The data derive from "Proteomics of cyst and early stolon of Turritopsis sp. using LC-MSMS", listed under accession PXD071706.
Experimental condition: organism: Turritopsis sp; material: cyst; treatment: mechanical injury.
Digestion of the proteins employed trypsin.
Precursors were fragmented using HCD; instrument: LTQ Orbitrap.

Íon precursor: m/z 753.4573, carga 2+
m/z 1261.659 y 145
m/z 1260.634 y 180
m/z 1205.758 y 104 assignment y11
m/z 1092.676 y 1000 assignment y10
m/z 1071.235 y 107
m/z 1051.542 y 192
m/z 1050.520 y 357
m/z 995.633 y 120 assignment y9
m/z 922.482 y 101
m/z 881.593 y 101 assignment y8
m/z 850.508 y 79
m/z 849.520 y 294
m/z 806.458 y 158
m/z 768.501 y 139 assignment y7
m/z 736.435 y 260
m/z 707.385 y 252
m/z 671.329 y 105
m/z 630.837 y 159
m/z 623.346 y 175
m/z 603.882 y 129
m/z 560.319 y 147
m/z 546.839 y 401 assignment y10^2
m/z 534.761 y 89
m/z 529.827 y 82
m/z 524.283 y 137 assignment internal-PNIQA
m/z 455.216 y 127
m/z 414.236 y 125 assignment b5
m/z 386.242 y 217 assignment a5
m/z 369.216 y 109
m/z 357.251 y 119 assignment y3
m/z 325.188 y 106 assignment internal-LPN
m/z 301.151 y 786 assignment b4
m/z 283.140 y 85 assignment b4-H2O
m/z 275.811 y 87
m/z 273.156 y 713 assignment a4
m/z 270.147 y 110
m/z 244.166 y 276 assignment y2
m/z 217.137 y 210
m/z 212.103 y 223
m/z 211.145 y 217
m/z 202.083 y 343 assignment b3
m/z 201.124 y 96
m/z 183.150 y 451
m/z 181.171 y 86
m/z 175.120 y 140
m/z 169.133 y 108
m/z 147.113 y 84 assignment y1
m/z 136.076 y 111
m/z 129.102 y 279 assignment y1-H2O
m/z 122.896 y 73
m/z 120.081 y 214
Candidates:
  SGGVLPNIQAVLLPK, very high, 99%
Mods: none
Error: +1.5 ppm
Matched intensity: 49%
Backbone bonds with an ion: 9 of 14
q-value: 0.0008